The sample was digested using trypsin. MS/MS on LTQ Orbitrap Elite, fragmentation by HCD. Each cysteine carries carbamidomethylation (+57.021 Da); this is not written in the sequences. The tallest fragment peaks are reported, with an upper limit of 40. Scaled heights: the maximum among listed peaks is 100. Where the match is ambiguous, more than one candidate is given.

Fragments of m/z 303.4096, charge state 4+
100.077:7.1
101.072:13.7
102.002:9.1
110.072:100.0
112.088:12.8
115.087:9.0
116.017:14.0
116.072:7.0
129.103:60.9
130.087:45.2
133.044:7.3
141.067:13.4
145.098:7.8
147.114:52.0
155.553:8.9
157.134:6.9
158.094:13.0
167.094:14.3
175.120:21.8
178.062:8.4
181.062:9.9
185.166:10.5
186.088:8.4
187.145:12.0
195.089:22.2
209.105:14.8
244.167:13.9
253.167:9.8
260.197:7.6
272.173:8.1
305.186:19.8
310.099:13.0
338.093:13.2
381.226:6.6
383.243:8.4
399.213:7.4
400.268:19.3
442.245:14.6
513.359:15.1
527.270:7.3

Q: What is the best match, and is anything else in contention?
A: CGHTNQLRPK
Confidence: 99%
Competing matches: nothing close

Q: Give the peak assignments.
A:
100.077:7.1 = ?
101.072:13.7 = immonium Q
102.002:9.1 = ?
110.072:100.0 = immonium H
112.088:12.8 = immonium R-NH3
115.087:9.0 = ?
116.017:14.0 = ?
116.072:7.0 = ?
129.103:60.9 = y1-H2O
130.087:45.2 = y1-NH3
133.044:7.3 = a1
141.067:13.4 = ?
145.098:7.8 = ?
147.114:52.0 = y1
155.553:8.9 = ?
157.134:6.9 = ?
158.094:13.0 = ?
167.094:14.3 = ?
175.120:21.8 = ?
178.062:8.4 = b3++
181.062:9.9 = ?
185.166:10.5 = ?
186.088:8.4 = ?
187.145:12.0 = ?
195.089:22.2 = ?
209.105:14.8 = ?
244.167:13.9 = y2
253.167:9.8 = ?
260.197:7.6 = ?
272.173:8.1 = ?
305.186:19.8 = ?
310.099:13.0 = ?
338.093:13.2 = ?
381.226:6.6 = ?
383.243:8.4 = y3-NH3
399.213:7.4 = ?
400.268:19.3 = y3
442.245:14.6 = ?
513.359:15.1 = y4
527.270:7.3 = ?

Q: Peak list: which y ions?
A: y1, y2, y3 and y4.

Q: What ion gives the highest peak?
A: That's immonium H at m/z 110.072, in other words the immonium ion of histidine.